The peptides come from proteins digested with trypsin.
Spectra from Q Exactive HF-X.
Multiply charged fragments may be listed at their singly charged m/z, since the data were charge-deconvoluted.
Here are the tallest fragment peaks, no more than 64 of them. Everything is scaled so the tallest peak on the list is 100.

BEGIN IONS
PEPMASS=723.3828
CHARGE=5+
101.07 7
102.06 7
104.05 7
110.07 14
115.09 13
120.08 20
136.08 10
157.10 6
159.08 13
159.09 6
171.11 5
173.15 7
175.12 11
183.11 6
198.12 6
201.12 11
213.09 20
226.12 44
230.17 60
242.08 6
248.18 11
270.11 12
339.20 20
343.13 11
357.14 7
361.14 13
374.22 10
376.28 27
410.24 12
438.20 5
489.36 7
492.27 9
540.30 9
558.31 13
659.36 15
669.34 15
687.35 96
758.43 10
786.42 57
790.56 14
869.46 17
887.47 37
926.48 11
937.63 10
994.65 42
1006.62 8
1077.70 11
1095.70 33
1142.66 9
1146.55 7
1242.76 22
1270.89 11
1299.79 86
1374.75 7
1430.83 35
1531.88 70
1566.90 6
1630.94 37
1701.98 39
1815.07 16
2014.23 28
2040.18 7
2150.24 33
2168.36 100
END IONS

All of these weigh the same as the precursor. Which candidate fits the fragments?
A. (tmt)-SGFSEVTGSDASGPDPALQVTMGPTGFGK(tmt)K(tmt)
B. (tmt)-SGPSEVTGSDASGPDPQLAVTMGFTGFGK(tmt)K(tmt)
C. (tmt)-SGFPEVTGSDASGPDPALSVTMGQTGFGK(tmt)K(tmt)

B: (tmt)-SGPSEVTGSDASGPDPQLAVTMGFTGFGK(tmt)K(tmt). The b and y ions that match come to 7 for A, 19 for B and 6 for C.

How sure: 99%
Annotation: {"376.28": "y1", "790.56": "y3", "937.63": "y4", "994.65": "y5", "1095.70": "y6", "1242.76": "y7", "1299.79": "y8", "1430.83": "y9", "1531.88": "y10", "1630.94": "y11", "1701.98": "y12", "1815.07": "y13", "2040.18": "y15", "374.22": "b2", "558.31": "b4", "687.35": "b5", "786.42": "b6", "887.47": "b7", "1146.55": "b10", "540.30": "b4-H2O", "669.34": "b5-H2O", "869.46": "b7-H2O", "926.48": "b8-H2O", "659.36": "a5", "758.43": "a6", "159.08": "int(TG)", "171.11": "int(AV)", "183.11": "int(VT-H2O)", "198.12": "int(PQ-CO)", "201.12": "int(VT)", "213.09": "int(PD)", "226.12": "int(PQ)", "270.11": "int(GPD)", "339.20": "int(PQL)", "357.14": "int(SGPD)", "361.14": "int(TGSD)", "410.24": "int(PQLA)", "438.20": "int(PDPQ)", "101.07": "imm Q", "102.06": "imm E", "104.05": "imm M", "120.08": "imm F", "230.17": "tag ion"}